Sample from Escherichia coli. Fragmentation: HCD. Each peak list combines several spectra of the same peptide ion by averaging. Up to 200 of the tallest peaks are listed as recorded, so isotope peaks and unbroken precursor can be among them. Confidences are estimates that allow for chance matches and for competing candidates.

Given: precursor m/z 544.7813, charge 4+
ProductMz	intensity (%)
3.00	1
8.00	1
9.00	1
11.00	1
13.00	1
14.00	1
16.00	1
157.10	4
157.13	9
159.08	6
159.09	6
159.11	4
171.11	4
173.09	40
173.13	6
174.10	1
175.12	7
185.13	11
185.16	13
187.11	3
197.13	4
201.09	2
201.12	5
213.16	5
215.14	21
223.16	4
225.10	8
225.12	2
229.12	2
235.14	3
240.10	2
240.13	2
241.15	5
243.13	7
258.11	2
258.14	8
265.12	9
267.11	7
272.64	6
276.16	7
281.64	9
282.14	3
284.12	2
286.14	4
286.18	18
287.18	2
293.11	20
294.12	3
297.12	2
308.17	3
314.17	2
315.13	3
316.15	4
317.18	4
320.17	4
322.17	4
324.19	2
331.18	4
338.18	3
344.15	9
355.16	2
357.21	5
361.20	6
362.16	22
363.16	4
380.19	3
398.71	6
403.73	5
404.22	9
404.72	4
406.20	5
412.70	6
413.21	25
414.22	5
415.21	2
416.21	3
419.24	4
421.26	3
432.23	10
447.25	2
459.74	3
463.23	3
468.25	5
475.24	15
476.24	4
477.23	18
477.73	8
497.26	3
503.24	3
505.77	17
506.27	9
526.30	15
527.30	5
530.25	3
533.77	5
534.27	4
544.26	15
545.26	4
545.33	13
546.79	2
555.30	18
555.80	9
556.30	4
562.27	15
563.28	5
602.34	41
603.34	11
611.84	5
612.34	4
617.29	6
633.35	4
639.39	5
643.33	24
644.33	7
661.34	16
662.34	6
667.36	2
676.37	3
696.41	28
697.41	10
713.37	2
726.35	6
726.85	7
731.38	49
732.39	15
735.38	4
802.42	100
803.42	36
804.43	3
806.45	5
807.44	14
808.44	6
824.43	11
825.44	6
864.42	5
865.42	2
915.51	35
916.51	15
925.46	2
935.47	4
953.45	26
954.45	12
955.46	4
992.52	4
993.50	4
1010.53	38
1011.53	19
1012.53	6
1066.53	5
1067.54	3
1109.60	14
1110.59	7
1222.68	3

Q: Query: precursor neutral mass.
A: 2175.096 Da, found by subtracting 1.00728 from the m/z and multiplying the difference by 4.

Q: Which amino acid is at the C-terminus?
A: The residue is lysine (K).

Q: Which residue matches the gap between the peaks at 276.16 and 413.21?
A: Difference 137.05, in line with histidine (H) (residue mass 137.06).

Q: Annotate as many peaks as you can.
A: b2 (225.10), b4-H2O^2 (229.12), y2-H2O (258.14), b5-H2O^2 (272.64), y2 (276.16), b5^2 (281.64), b5^2 13C (282.14), int(VGE) (286.14), int(HIS-H2O) (320.17), b6-H2O^2 (322.17), b6^2 (331.18), int(HIS) (338.18), b3-H2O (344.15), b3 (362.16), b3 13C (363.16), int(LHE) (380.19), y7-H2O^2 (404.22), y7-H2O^2 13C (404.72), int(YEI) (406.20), b7^2 (412.70), y3 (413.21), y3 13C (414.22), y3 13C2 (415.21), int(GLLH) (421.26), a4 (447.25), b4 (475.24), b4 13C (476.24), b8^2 (477.23), b8^2 13C (477.73), y9-H2O^2 (497.26), y4 (526.30), y4 13C (527.30), b9^2 (533.77), a5 (534.27), b5 (562.27), b5 13C (563.28), a6 (633.35), y5 (639.39), b6-H2O (643.33), b6-H2O 13C (644.33), b6 (661.34), b6 13C (662.34), y6 (696.41), y6 13C (697.41), y7-H2O (807.44), y7-H2O 13C (808.44), a8 (925.46), b8 (953.45), b8 13C (954.45), b8 13C2 (955.46), y9-H2O (993.50), b9 (1066.53), b9 13C (1067.54)

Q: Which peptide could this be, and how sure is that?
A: SHHISVYEIVGEEGLLHEK
Estimated confidence: very high

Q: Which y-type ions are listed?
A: y2, y3, y4, y5 and y6.

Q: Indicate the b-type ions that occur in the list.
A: b2, b3, b4, b5, b6, b7, b8 and b9.

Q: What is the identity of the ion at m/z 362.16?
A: The peak at m/z 362.16 comes from b3, that is, the first 3 residues (SHH), charge 1+.